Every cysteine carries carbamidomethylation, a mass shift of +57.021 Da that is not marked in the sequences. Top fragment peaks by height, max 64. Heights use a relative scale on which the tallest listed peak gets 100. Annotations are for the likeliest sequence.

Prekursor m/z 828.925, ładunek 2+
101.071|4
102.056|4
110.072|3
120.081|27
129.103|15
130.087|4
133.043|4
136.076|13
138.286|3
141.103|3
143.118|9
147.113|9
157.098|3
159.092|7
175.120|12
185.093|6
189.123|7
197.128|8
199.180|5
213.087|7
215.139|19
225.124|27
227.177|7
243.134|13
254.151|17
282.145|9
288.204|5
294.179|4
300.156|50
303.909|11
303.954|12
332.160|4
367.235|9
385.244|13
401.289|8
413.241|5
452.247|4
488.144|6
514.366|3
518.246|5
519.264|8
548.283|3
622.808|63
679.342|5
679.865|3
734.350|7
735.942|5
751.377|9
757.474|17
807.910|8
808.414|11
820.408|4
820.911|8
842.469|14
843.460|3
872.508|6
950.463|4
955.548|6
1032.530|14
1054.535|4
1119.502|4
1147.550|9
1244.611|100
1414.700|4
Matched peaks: 175.120 y1 +R; 288.204 y2 +L; 401.289 y3 +L; 514.366 y4 +L; 757.474 y6 +GW; 872.508 y7 +D; 1032.530 y8 +C; 1147.550 y9 +D; 1244.611 y10 +P; 622.808 y10^2+; 679.342 y11^2+ +L; 1414.700 y12 +G; 243.134 b2 +EL; 300.156 b3 +G; 413.241 b4 +L; 225.124 b2-H2O; 282.145 b3-H2O; 102.056 a1; 215.139 a2; 385.244 a4; 820.408 prec-NH3^2+; 185.093 internal-PD-CO; 199.180 internal-LL-CO; 213.087 internal-PD; 227.177 internal-LL; 488.144 internal-PDCD; 133.043 imm. C(cam); 159.092 imm. W
Assignment: ELGLPDCDGWLLLR, very high
Modified residues: only the fixed ones | Formula: C74H117N19O22S | Share of listed intensity explained: 61% | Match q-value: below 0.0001 | Observed mass: 1655.835 Da | Order taken from the database: E1-L2, G9-W10

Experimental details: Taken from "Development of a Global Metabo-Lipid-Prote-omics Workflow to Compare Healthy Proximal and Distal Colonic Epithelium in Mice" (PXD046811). Sample: Mus musculus. MTBE/MeOH/NH4Cl extraction; protein pellet lysed in urea, reduced, alkylated, trypsin digested, C18 desalted; nanoLC Q Exactive HF-X, DDA, positive mode. Conditions of this sample: genotype: wild type; health: healthy. Digestion enzyme: trypsin. Precursors were fragmented using HCD; instrument: Q Exactive HF-X.